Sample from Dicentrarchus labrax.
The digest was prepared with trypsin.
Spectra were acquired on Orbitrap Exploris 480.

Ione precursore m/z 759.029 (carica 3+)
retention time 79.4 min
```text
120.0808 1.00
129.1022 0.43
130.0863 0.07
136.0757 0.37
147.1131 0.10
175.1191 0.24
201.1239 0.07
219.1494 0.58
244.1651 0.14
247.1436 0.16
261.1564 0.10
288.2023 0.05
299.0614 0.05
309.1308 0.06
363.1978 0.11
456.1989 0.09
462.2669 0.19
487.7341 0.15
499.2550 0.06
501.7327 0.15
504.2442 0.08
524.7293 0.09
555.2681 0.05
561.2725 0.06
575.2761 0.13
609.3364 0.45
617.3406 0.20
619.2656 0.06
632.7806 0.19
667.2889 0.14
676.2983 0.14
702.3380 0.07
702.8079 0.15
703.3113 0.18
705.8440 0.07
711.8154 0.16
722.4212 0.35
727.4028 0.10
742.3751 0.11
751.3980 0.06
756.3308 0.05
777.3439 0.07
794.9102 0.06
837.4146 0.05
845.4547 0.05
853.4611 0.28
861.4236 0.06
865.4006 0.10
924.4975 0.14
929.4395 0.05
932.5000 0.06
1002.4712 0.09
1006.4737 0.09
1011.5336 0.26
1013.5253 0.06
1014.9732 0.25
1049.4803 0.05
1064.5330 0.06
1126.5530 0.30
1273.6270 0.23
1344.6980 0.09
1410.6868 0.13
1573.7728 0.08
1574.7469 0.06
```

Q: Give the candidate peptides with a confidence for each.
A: FVGNHFYHFDSAMLFVTSR (high)

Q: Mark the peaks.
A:
120.0808  imm F
136.0757  imm Y
175.1191  y1+
201.1239  VT internal
219.1494  a2+
247.1436  b2+
309.1308  GNH internal
363.1978  y3+
456.1989  GNHF internal
462.2669  y4+
501.7327  b8++
555.2681  b5+
609.3364  y5+
632.7806  b10++
667.2889  b11-H2O++
676.2983  b11++
702.3380  b6+
702.8079  b12-H2O++
703.3113  b12-H2O++ M+1
705.8440  y12++
711.8154  b12++
722.4212  y6+
777.3439  b13++
853.4611  y7+
865.4006  b7+
924.4975  y8+
929.4395  y15++
1011.5336  y9+
1014.9732  y17++
1126.5530  y10+
1273.6270  y11+
1410.6868  y12+